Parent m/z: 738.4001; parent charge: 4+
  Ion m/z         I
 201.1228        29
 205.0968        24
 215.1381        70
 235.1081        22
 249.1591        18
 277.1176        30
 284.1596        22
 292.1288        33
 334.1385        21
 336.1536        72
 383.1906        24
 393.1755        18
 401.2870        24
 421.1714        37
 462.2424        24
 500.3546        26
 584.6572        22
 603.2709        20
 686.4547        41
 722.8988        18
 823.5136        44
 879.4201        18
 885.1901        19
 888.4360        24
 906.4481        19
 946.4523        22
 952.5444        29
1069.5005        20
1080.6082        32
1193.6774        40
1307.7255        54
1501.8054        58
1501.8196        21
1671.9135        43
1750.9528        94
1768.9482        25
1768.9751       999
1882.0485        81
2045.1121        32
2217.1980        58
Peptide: LTSGFEVTAYIPGIGHNLQEHSVVLIR - 99%
PTMs: none | Elemental formula: C134H212N36O39 | Calculated mass: 2949.5712 Da
Ions assigned: int. VT 201.12, int. GF 205.10, b2 215.14, int. AY 235.11, int. FE 277.12, b3-H2O 284.16, int. SGF 292.13, int. GFE 334.14, int. TAY 336.15, int. TSGF 393.18, y3 401.29, int. SGFE 421.17, int. PGIGH 462.24, y4 500.35, y6 686.45, y12^2+ 722.90, y7 823.51, b9-H2O 888.44, b9 906.45, y8 952.54, b10 1069.50, y9 1080.61, y10 1193.68, y11 1307.73, y13 1501.82, y15 1671.91, y16-H2O 1750.95, y16 1768.98, y17 1882.05, y18 2045.11, y20 2217.20

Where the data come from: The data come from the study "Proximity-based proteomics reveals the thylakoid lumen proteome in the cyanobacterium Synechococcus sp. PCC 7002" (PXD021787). The study covers Synechococcus sp. and Picosynechococcus sp. PCC 7002. The sample: strain: PCC 7002; material: cells; medium: A+ medium, 37 °C, continuous light; treatment: biotin-phenol 2.5 mM 30 min then H2O2 10 mM 1 min (APEX2 labelling); extract: streptavidin enrichment of biotinylated proteins, on-bead trypsin digest. Enzyme: trypsin. Mass spectrometer: Q Exactive HF-X. Charge deconvolution was applied to those fragments whose charge was readable.